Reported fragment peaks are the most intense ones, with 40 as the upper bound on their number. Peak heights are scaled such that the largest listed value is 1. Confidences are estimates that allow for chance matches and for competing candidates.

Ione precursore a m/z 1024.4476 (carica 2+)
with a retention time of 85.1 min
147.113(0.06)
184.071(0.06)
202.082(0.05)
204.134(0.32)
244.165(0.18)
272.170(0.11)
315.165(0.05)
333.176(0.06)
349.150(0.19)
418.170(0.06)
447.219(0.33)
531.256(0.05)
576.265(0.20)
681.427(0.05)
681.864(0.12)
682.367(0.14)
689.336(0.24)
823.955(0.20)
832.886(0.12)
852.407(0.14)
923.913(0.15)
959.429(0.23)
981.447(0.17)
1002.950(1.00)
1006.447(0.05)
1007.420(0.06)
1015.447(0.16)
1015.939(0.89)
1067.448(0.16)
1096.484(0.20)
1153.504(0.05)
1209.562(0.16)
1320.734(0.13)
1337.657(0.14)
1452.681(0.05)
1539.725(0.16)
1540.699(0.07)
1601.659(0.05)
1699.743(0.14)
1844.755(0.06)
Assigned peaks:
147.113 → y1
204.134 → y2
333.176 → y3
447.219 → y4
576.265 → y5
689.336 → y6
852.407 → y7
981.447 → y8
1096.484 → y9
1209.562 → y10
1337.657 → y11
1452.681 → y12
1539.725 → y13
1699.743 → y14
923.913 → y15++
959.429 → y16++
202.082 → b2
349.150 → b3
1067.448 → b9
1601.659 → b13
1844.755 → b15
315.165 → y3-H2O
184.071 → b2-H2O
1015.447 → precursor-H2O++
1015.939 → precursor-NH3++
Possible identities:
1) [+43.0058]-SAFC[+57.0215]SDKLDEYLENEGK | confident
Mods: carbamylation on the N-terminus and carbamidomethylation on C4
Calculated mass: 2046.8841 Da
Precursor mass error: -1.7 ppm
Share of listed intensity explained: 65%
Bonds covered: 16 of 16
Protein's organism: Homo sapiens
Observed mass: 2046.881 Da

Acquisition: Organism of origin: Homo sapiens. Sample details: strain: U2OS; treatment: untreated; time: 0 h; extract: His10-SUMO-2 conjugate purification (denaturing). For digestion, trypsin was used. The fragments were produced by HCD.